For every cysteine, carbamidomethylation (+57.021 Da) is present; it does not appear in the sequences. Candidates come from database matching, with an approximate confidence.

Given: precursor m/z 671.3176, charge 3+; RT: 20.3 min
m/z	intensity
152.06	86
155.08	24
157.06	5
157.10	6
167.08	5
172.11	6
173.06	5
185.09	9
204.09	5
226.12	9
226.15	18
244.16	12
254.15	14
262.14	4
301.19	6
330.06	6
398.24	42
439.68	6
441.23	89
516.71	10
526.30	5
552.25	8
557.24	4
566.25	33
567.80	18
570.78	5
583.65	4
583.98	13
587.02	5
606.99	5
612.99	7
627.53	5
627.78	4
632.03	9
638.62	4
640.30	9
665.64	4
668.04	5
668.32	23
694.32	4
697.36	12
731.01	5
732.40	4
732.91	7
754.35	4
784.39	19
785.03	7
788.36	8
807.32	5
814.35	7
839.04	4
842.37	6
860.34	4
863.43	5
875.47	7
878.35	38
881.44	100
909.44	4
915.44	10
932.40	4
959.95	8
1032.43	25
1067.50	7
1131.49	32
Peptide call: KM(+15.99)EEESGAPGVPSGNGAPGPK
Certainty: 0.99
Modified residues: oxidation on M2 | Elemental formula: C83H134N24O32S | Bonds covered: 10 of 20 | Cleavage: one end was not made by the enzyme | Order not fixed by the main ion series: K1-G7, P9-G10, G14-N15, G16-A17, P20-K21
Peak annotations: {"internal PG": 155.08, "internal GV": 157.10, "internal PS-H2O": 167.08, "internal PS": 185.09, "internal GAP": 226.12, "y2-H2O": 226.15, "y2": 244.16, "internal PGV": 254.15, "y3": 301.19, "y4": 398.24, "b8++": 439.68, "y10++": 441.23, "b10++": 516.71, "y6": 526.30, "b11-H2O++": 557.24, "b11++": 566.25, "y13++": 567.80, "precursor-NH3+++": 665.64, "y8": 697.36, "y9": 784.39, "b7": 807.32, "b8-CH4SO": 814.35, "b8-H2O": 860.34, "y10-H2O": 863.43, "b8": 878.35, "y10": 881.44, "b10": 1032.43, "b11-CH4SO": 1067.50, "b11": 1131.49}

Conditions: Proteolysis: trypsin. The experiment used HCD for fragmentation.